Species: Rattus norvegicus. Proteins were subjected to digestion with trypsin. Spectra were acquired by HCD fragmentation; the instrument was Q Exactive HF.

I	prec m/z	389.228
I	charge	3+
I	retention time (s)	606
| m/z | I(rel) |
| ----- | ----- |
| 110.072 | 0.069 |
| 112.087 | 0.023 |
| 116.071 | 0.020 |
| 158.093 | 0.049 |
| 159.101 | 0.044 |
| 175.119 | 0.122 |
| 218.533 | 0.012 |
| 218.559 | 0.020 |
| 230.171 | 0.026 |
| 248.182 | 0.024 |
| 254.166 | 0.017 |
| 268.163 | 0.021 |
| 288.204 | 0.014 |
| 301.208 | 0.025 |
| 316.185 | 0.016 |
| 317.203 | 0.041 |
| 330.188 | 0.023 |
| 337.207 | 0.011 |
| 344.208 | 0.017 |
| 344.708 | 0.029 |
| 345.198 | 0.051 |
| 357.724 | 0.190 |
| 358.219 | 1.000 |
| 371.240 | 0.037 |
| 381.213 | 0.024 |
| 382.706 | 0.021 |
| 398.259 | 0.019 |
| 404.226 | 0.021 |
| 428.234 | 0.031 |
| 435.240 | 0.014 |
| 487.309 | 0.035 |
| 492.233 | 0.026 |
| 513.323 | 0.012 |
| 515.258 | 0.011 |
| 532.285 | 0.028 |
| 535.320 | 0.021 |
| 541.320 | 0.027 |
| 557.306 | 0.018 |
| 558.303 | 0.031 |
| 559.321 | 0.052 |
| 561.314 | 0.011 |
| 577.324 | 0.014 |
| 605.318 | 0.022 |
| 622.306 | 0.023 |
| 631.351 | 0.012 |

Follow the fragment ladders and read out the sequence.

In neutral form, the 3+ precursor at m/z 389.228 has a mass of 1164.662 Da.

y series (read from the C-terminus; start 19.018, water plus a proton):
y1 175.119: +156.101 = R
y 404.226: +229.107 = a gap that fits Q + T (order open)
y 532.285: +128.059 = Q
y 631.351: +99.066 = V
How far from the last y ion to MH+? 534.32 = a gap that this step does not resolve

b ions: N-terminus first, starting mass one proton (1.007):
b1 301.208: +300.201 = A with the terminal +229.16
b2 398.259: +97.051 = P
b3 535.320: +137.061 = H

These steps get as far as (tmt)-APHVQ[229.107 Da]R, leaving the gaps open.

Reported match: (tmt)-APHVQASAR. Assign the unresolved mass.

- ASA: calculated 229.106, observed 229.107
Its calculated mass is 1164.657 Da, and the precursor gives 1164.662.

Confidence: almost certain, 99%
Explained peaks: 175.119 (y1), 404.226 (y4), 532.285 (y5), 631.351 (y6), 301.208 (b1), 398.259 (b2), 535.320 (b3), 268.163 (b3++), 158.093 (y1-NH3), 515.258 (y5-NH3), 110.072 (imm H), 112.087 (imm R-NH3), 230.171 (whole tag)